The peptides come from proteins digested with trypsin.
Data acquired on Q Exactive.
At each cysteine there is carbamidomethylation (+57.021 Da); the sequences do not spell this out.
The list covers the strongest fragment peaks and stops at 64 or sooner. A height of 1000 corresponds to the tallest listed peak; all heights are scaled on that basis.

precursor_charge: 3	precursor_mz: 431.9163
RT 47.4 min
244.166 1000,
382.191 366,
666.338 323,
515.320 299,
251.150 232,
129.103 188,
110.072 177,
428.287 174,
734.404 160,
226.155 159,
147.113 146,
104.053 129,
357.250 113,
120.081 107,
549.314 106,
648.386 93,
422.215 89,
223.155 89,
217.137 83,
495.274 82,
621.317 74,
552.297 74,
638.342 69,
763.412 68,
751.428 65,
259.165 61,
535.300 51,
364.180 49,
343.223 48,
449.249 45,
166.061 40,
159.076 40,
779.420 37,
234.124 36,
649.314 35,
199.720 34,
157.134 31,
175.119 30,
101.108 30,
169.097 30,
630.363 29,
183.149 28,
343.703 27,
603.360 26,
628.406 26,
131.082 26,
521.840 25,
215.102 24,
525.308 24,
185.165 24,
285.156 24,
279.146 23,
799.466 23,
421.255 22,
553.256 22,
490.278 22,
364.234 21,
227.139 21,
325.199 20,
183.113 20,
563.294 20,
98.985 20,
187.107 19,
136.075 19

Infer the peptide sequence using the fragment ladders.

The 3+ precursor ion, m/z 431.9163, has neutral mass 1292.727 Da.

y series, C-terminal residue first, counted from water plus a proton (19.018):
y1 147.113: +128.095 = K
y2 244.166: +97.053 = P
y3 357.250: +113.084 = L/I
y4 428.287: +71.037 = A
y5 515.320: +87.033 = S
y6 628.406: +113.086 = L/I
y8 799.466: +171.060 = a gap that fits G + N (order open)
Going from the last y ion to the whole peptide (MH+): 494.27 = a gap, not read here

b fragments, read from the N-terminus, starting with one proton (1.007):
b(n) 382.191: +381.184 = a gap, not read here
b(n) 495.274: +113.083 = L/I
b(n) 552.297: +57.023 = G
b(n) 666.338: +114.041 = N
b(n) 779.420: +113.082 = L/I

Result: [381.184]LGNLSALPK, incomplete where a mass is shown. Any L could be I.

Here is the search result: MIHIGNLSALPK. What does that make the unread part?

The gap of 381.184 is MIH, calculated 381.183.
Calculated mass 1292.727 Da; observed 1292.727 Da.

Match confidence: 99%
Marked peaks: y2 = 244.17, b3 = 382.19, b6 = 666.34, y5 = 515.32, internal IH = 251.15, y1-H2O = 129.10, immonium H = 110.07, y4 = 428.29, y2-H2O = 226.16, y1 = 147.11, immonium M = 104.05, y3 = 357.25, internal HIGN = 422.22, internal IH-CO = 223.16, a2 = 217.14, b4 = 495.27, b5 = 552.30, a6 = 638.34, a7 = 751.43, b3-H2O = 364.18, internal SA = 159.08, b7 = 779.42, b6-NH3 = 649.31, immonium K = 101.11, y6 = 628.41, internal SA-CO = 131.08, y10^2 = 525.31, internal IGN = 285.16, y8 = 799.47, internal IHIG = 421.26, internal IHI = 364.23, y2-NH3 = 227.14